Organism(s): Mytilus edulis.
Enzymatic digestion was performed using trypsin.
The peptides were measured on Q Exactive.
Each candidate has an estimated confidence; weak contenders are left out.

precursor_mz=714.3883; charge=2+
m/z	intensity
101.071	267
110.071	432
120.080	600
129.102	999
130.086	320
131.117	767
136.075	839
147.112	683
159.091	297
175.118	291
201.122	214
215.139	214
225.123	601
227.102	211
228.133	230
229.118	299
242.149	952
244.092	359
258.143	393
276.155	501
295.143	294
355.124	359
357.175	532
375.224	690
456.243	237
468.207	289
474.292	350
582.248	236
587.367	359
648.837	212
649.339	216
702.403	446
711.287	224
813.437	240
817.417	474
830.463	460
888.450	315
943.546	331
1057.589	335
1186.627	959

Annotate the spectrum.
129.102 -> y1-18; 1186.627 -> y10; 242.149 -> b2; 375.224 -> y3; 147.112 -> y1; 225.123 -> b2-17; 357.175 -> ENL internal; 276.155 -> y2; 830.463 -> y7; 702.403 -> y6; 258.143 -> y2-18; 244.092 -> EN internal; 474.292 -> y4; 1057.589 -> y9; 943.546 -> y8; 130.086 -> y1-17; 229.118 -> DL internal; 468.207 -> b4-17; 101.071 -> immonium Q; 813.437 -> y7-17; 456.243 -> QDLV internal; 228.133 -> NL internal; 649.339 -> y11-17(2+); 201.122 -> DL-28 internal; 648.837 -> y11-18(2+)

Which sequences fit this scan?
IQENLQDLVVEK
Assignment confidence: high